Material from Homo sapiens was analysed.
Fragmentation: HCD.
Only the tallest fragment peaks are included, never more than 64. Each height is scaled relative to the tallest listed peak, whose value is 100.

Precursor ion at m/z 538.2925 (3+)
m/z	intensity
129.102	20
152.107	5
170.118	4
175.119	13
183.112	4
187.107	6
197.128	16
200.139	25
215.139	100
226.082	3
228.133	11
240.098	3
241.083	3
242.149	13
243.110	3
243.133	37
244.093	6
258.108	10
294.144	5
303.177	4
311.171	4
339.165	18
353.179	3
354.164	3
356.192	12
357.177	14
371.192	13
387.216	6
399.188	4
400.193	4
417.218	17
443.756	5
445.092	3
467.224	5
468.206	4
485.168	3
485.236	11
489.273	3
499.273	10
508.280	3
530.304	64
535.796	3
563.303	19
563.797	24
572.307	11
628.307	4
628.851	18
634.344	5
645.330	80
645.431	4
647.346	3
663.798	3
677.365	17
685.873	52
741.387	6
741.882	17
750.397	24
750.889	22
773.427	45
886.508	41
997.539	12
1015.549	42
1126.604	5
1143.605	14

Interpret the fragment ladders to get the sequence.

Precursor m/z = 538.2925, charge = 3+, neutral mass = 1611.856 Da.

Series: y; read from: C-terminus; start: water plus a proton (19.018):
y1 175.119: +156.101 = R
y2 303.177: +128.058 = Q
y3 417.218: +114.041 = N
y4 530.304: +113.086 = L/I
y5 645.330: +115.026 = D
y6 773.427: +128.097 = K
y7 886.508: +113.081 = L/I
y8 1015.549: +129.041 = E
y9 1143.605: +128.056 = Q
Step from the final y ion to the whole peptide (MH+): 469.26 = residues left unassigned

Reading from the N-terminal end, the b series starts at a proton (1.007):
b2 243.133: +242.126 = a gap, perhaps E + L/I, or K + N
b3 357.177: +114.044 = N

b 357.177 plus y 1143.605 differs from the neutral mass plus two protons by 113.09 = L/I

These singly charged ions give only part of the sequence: {242.126}NLQELKDLNQR. Read L as L or I.

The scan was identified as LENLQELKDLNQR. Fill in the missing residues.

242.126: LE, 242.127 by calculation
Calculated mass 1611.858 Da; observed 1611.856 Da.

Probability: 99%
Labelled peaks:
y1 175.12
int. NL-CO 200.14
a2 215.14
int. EN-H2O 226.08
int. NL 228.13
int. QE-H2O 240.10
int. LQ 242.15
int. NQ 243.11
b2 243.13
int. EN 244.09
int. QE 258.11
y2 303.18
b3-H2O 339.17
int. LQE-H2O 353.18
int. NLQ 356.19
b3 357.18
int. LQE 371.19
y6++ 387.22
y3-NH3 400.19
y3 417.22
y7++ 443.76
int. ENLQ 485.24
y8-H2O++ 499.27
y8++ 508.28
y4 530.30
y9-H2O++ 563.30
y9-NH3++ 563.80
y9++ 572.31
y5-NH3 628.31
y10++ 628.85
y5 645.33
b11-NH3++ 647.35
y11-NH3++ 677.37
y11++ 685.87
y12-H2O++ 741.39
y12-NH3++ 741.88
y12++ 750.40
y6 773.43
y7 886.51
y8-H2O 997.54
y8 1015.55
y9 1143.61